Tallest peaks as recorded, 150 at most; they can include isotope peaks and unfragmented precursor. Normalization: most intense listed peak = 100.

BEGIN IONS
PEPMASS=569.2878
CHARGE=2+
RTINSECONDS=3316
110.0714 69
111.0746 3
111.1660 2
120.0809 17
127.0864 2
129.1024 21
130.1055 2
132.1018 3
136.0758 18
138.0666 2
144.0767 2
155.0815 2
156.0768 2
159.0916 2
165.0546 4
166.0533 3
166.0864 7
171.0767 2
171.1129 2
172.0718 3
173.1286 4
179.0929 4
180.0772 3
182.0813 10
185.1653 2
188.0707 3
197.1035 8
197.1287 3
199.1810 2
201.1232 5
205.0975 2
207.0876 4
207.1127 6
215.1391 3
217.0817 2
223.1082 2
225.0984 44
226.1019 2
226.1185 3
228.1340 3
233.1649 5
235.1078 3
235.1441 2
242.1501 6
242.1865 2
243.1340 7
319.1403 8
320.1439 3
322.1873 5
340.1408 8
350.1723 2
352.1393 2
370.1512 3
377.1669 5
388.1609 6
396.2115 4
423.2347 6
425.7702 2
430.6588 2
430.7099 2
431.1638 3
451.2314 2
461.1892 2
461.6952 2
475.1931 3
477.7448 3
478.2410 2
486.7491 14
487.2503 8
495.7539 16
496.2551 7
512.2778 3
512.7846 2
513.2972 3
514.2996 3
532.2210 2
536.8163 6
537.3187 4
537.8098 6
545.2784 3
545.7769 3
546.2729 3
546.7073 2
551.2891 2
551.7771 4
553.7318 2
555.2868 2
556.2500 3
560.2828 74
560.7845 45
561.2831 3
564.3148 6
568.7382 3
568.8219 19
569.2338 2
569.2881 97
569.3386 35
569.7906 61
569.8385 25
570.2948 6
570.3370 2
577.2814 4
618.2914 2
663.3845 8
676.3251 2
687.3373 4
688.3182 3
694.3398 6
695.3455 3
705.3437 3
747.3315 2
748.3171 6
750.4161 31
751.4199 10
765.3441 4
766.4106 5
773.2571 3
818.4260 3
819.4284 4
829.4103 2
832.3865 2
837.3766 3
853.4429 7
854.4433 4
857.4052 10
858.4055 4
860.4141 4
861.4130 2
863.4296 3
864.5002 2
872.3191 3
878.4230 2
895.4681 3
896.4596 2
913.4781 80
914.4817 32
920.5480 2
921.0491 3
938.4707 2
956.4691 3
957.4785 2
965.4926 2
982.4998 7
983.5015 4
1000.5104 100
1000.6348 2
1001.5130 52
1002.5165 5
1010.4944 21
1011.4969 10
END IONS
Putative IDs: {"HSYSVLERF": "99%"}
Modifications: none
Formula: C52H76N14O15
Calculated monoisotopic mass: 1136.5615 Da
Bond coverage: 8 of 8
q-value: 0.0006
Taxon: Homo sapiens
Neutral mass: 1136.561 Da
Order not fixed by the main ion series: none
Peak labels:
mz,ion
110.0714,immonium H
111.0746,immonium H M+1
120.0809,immonium F
136.0758,immonium Y
166.0864,y1
197.1035,a2
207.0876,b2-H2O
215.1391,int(LE-CO)
225.0984,b2
226.1019,b2 M+1
243.1340,int(LE)
322.1873,y2
350.1723,int(YSV)
370.1512,b3-H2O
388.1609,b3
451.2314,y3
475.1931,b4
477.7448,b8-H2O++
486.7491,b8++
487.2503,b8++ M+1
556.2500,b5-H2O
560.2828,p-H2O++
560.7845,p-H2O++ M+1
561.2831,p-H2O++ M+2
564.3148,y4
569.2881,p++
569.7906,p++ M+1
570.2948,p++ M+2
663.3845,y5
750.4161,y6
751.4199,y6 M+1
895.4681,y7-H2O
896.4596,y7-NH3
913.4781,y7
914.4817,y7 M+1
982.4998,y8-H2O
983.5015,y8-H2O M+1
1000.5104,y8
1001.5130,y8 M+1
1002.5165,y8 M+2
Likely also present: NGFIQSLKDD [z=2] - b2 172.0718, b3 319.1403, y3 377.1669, y5 577.2814, y6 705.3437, y7 818.4260, y8 965.4926

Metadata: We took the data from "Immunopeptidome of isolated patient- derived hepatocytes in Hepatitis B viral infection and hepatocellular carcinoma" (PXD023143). Organism: Homo sapiens. Sample details: extract: HLA-I bound peptides (immunoprecipitation). Prep note: protease digestion skipped. Spectra were acquired by HCD fragmentation; the instrument was Orbitrap Fusion Lumos.